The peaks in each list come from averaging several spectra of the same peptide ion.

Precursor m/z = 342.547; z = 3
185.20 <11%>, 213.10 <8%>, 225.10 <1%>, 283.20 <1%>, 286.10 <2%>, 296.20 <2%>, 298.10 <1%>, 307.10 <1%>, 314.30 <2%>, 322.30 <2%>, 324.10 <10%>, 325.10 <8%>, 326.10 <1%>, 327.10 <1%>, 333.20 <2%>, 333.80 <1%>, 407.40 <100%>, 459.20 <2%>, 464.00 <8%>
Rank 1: VIGLAIFHR 0.98
Modifications: none
Calculated mass: 1024.6182 Da
Peak assignments:
185.20	a(2)
213.10	b(2)
322.30	y(5)²⁺
407.40	y(7)²⁺
459.20	y(3)
464.00	y(8)²⁺

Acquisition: The sample is from Schizosaccharomyces pombe. Fragmentation | CID. MS2 resolution: low (0.5 m/z tolerance).